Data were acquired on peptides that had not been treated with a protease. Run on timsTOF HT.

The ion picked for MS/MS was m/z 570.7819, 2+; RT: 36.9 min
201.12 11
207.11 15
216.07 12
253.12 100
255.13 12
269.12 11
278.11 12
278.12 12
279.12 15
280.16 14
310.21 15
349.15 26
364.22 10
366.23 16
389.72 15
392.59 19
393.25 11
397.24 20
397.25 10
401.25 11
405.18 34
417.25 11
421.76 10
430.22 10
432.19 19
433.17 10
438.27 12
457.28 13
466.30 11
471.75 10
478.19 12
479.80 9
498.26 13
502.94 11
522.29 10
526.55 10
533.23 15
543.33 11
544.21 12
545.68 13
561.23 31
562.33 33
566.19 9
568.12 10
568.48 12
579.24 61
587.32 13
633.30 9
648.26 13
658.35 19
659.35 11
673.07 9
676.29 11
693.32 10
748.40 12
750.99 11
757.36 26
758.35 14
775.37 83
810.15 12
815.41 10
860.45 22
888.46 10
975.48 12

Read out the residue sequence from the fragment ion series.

The precursor m/z of 570.7819 at charge 2+ translates to a neutral mass of 1139.549 Da.

b-ion ladder, read starting at the N-terminus, from a single proton (1.007):
b2 278.11: +277.10 = a gap that may be N + Y (this step gives no order)
b3 349.15: +71.04 = A
b5 579.24: +230.09 = a gap that may be E + T, or M + V (this step gives no order)
b6 676.29: +97.05 = P
b7 775.37: +99.08 = V
b8 888.46: +113.09 = L/I
b9 975.48: +87.02 = S
From the end of the b ladder to the whole peptide (MH+, less water): 147.07 = F

Reading, N- to C-terminus: {277.10}A{230.09}PVLSF (unresolved stretches are given as masses). Leu and Ile weigh the same, so both are written L.

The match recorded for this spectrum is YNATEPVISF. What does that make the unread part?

277.10: YN, 277.106 by calculation
230.09: TE, 230.090 by calculation
Peptide mass: 1139.550 Da (calculated).

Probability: 0.99
Peak assignments: 253.12 = y2, 775.37 = b7, 579.24 = b5, 562.33 = y5, 561.23 = b5-H2O, 349.15 = b3, 757.36 = b7-H2O, 860.45 = a8, 397.24 = internal PVIS, 432.19 = b4-H2O, 758.35 = b7-NH3, 278.11 = b2, 975.48 = b9, 201.12 = internal IS, 676.29 = b6, 888.46 = b8, 433.17 = b4-NH3